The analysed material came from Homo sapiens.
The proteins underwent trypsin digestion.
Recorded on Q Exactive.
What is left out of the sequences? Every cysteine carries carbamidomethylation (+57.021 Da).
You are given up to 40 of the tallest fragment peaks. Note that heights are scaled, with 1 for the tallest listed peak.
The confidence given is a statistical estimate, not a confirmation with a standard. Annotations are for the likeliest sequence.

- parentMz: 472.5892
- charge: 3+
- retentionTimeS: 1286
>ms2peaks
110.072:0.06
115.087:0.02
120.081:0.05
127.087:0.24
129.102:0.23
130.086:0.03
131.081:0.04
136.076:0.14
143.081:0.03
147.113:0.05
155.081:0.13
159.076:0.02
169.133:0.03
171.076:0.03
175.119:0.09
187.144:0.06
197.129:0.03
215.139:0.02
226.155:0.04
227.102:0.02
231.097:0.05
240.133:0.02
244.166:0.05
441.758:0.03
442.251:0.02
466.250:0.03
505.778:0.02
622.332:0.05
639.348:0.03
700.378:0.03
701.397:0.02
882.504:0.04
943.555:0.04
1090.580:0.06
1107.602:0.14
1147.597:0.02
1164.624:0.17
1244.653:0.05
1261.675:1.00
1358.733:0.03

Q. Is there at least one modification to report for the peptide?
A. No, none to report.

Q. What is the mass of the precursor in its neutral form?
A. 1414.746 Da = 3 × (m/z − 1.00728).

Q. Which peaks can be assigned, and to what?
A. 175.119 y1 +R, 700.378 y7, 505.778 y10^2 +PGR, 1107.602 y11 +P, 1164.624 y12 +G, 1261.675 y13 +P, 1358.733 y14 +P, 155.081 b2 +GP, 1090.580 y11-NH3, 1147.597 y12-NH3, 1244.653 y13-NH3, 622.332 y13-H2O^2, 127.087 a2

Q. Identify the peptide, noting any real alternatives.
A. GPPGPPGRPGNSGIR (confidence 99%)

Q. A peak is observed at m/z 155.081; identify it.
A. m/z 155.081 corresponds to b2, i.e. the first 2 residues (GP), charge 1+.